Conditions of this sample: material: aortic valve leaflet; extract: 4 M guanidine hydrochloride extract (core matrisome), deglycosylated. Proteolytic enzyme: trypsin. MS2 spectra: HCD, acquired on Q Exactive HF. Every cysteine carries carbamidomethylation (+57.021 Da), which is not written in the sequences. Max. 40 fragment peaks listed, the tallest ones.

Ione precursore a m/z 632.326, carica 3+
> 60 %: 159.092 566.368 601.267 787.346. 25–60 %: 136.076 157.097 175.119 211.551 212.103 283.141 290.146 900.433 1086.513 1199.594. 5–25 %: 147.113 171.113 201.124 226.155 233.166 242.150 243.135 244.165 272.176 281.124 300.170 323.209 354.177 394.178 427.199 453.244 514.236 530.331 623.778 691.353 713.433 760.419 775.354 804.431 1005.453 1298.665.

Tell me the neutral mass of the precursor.
A neutral mass of 1893.956 Da follows from (m/z − 1.00728) × 3.

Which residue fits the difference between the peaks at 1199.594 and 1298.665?
Observed difference: 99.071. Matching residue: valine (V). Residue mass: 99.068.

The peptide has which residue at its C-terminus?
R (arginine).

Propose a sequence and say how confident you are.
- VGSPNAAVLWLWSSHN[Deamidated]R (prob. 99%)

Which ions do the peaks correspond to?
175.119 y1, 290.146 y2, 514.236 y4, 601.267 y5, 787.346 y6, 394.178 y6^2, 900.433 y7, 1086.513 y8, 1199.594 y9, 1298.665 y10, 157.097 b2, 171.113 internal AV, 212.103 internal PN, 242.150 internal AAV, 272.176 internal LW-28, 283.141 internal PNA, 300.170 internal LW, 354.177 internal PNAA, 453.244 internal PNAAV, 159.092 W immonium

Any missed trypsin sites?
There are none.

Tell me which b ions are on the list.
b2.